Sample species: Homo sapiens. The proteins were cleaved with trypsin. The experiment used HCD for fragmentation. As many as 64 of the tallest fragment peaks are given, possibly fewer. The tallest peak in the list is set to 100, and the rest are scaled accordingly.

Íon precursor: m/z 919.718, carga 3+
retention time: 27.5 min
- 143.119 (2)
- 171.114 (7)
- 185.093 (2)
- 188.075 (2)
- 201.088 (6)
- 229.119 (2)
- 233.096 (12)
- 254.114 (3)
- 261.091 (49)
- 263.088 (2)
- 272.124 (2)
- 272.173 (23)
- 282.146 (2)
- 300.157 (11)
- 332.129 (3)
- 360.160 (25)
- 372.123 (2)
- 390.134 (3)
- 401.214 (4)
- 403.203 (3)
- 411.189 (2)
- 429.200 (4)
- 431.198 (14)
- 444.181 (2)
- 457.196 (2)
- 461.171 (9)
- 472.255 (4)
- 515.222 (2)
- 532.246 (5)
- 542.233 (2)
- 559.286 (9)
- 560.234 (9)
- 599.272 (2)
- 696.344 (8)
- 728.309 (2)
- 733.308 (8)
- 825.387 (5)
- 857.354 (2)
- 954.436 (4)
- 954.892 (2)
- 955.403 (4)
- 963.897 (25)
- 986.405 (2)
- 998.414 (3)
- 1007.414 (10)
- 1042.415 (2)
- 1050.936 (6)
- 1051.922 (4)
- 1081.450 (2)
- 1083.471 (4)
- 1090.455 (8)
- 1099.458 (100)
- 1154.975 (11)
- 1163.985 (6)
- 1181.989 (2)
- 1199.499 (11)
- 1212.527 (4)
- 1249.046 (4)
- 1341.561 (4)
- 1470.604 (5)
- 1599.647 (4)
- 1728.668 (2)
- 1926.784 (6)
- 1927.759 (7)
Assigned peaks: 272.173 = y2 +PR; 401.214 = y3 +E; 472.255 = y4 +A; 559.286 = y5 +S; 696.344 = y6 +H; 825.387 = y7 +E; 954.436 = y8 +E; 1083.471 = y9 +E; 1212.527 = y10 +E; 1341.561 = y11 +E; 1470.604 = y12 +E; 1599.647 = y13 +E; 1926.784 = y16 +PTE; 963.897 = y16(2+); 1007.414 = y17(2+) +S; 1050.936 = y18(2+) +S; 1099.458 = y19(2+) +P; 1163.985 = y20(2+) +E; 1199.499 = y21(2+) +A; 261.091 = b2 +ME; 360.160 = b3 +V; 431.198 = b4 +A; 954.892 = y16-H2O(2+); 998.414 = y17-H2O(2+); 1042.415 = y18-NH3(2+); 1090.455 = y19-H2O(2+); 1154.975 = y20-H2O(2+); 233.096 = a2; 403.203 = a4; 143.119 = internal VA-CO; 171.114 = internal VA; 185.093 = internal PS; 201.088 = internal AE; 229.119 = internal EV; 254.114 = internal PSS-H2O; 272.124 = internal PSS; 282.146 = internal EVA-H2O; 300.157 = internal EVA; 429.200 = internal EVAE; 457.196 = internal PTEE; 599.272 = internal PSSPTE
Sequences that fit:
1. MEVAEPSSPTEEEEEEEEHSAEPR (99%)
PTMs: none | Calculated mass: 2756.1243 Da | Protein match: BRISC and BRCA1-A complex member 1 (BABAM1, Q9NWV8)